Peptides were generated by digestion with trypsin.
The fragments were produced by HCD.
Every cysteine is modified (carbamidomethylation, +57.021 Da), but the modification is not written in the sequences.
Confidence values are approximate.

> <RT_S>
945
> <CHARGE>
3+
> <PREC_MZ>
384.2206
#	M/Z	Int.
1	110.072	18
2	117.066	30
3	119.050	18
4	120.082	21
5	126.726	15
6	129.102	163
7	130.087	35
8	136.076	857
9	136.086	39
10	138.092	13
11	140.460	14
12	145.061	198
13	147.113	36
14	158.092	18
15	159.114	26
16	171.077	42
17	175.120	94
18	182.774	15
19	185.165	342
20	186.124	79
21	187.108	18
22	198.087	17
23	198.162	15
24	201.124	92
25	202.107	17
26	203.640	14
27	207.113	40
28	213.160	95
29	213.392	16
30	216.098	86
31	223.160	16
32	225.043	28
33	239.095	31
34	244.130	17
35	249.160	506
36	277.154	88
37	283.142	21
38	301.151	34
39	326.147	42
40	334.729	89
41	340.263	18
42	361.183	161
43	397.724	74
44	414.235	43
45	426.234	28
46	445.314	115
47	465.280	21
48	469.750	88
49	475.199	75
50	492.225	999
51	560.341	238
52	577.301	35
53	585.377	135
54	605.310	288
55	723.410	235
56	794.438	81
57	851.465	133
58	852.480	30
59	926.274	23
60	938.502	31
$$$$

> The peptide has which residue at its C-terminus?
Lysine, i.e. K.

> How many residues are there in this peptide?
It contains 11 residues.

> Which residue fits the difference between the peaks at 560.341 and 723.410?
Gap of 163.069 observed, consistent with residue mass 163.063 for tyrosine (Y).

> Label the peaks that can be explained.
147.113 = y(1) +K | 445.314 = y(4) +GKI | 223.160 = y(4)²⁺ | 560.341 = y(5) +D | 723.410 = y(6) +Y | 794.438 = y(7) +A | 397.724 = y(7)²⁺ | 851.465 = y(8) +G | 426.234 = y(8)²⁺ | 938.502 = y(9) +S | 469.750 = y(9)²⁺ | 213.160 = b(2) +IV | 129.102 = y(1)-H2O | 130.087 = y(1)-NH3 | 185.165 = a(2) | 198.087 = int SGA-H2O | 216.098 = int SGA | 244.130 = int VSG | 301.151 = int DGK | 414.235 = int DGKI | 136.076 = Imm-Y

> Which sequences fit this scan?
{"IVSGAYDGKIK": "almost certain"}

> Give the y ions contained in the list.
y1, y4, y5, y6, y7, y8 and y9.

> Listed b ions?
b2.